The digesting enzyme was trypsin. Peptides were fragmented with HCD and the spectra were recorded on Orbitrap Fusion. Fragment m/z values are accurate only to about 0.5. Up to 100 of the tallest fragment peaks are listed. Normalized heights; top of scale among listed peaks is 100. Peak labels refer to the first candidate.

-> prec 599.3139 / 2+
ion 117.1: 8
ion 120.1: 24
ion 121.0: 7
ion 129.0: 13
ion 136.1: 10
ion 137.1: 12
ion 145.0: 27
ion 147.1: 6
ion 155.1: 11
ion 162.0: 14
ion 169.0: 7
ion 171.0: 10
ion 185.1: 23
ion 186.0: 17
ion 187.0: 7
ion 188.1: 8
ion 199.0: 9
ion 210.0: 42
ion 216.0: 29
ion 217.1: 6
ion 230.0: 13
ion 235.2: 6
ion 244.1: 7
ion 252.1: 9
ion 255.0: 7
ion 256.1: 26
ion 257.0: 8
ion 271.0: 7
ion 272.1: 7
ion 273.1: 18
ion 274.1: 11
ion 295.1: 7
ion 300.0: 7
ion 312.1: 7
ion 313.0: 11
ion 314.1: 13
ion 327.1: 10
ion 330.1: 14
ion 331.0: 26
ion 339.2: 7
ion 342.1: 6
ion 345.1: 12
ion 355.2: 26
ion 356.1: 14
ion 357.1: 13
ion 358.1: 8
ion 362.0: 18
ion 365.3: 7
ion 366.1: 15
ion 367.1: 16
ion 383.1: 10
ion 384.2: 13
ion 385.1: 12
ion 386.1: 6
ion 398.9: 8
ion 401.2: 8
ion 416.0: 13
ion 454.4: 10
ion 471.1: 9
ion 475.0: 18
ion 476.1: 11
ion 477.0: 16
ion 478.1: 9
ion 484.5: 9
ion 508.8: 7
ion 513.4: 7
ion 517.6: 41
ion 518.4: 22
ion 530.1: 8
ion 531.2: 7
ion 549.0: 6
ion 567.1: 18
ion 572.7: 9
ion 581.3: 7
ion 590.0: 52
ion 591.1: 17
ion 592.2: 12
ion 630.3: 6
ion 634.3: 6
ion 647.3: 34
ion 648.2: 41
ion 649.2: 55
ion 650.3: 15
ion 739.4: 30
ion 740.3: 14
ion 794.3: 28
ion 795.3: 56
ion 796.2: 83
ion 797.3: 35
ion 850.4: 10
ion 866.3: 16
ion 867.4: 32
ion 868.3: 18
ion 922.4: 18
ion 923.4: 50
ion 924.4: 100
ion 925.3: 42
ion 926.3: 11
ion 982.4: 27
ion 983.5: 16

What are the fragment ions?
155.1 -> y1, 256.1 -> y2, 355.2 -> y3, 454.4 -> y4, 739.4 -> y7, 867.4 -> y8, 982.4 -> y9, 216.0 -> b2, 331.0 -> b3, 137.1 -> y1-H2O, 850.4 -> y8-NH3, 199.0 -> b2-NH3, 313.0 -> b3-H2O, 314.1 -> b3-NH3, 924.4 -> b9-H2O, 188.1 -> a2, 590.0 -> precursor-H2O++, 740.3 -> y7 iso1, 868.3 -> y8 iso1, 925.3 -> b9-H2O iso1, 983.5 -> y9 iso1

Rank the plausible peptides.
TNDQGDLVVTK(+8), 99%

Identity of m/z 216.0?
Ion b2 is the peak at m/z 216.0: the first 2 residues (TN), charge 1+.

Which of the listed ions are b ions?
b2 and b3.

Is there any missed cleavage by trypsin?
Zero missed sites.

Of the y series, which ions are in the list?
y1, y2, y3, y4, y7, y8 and y9.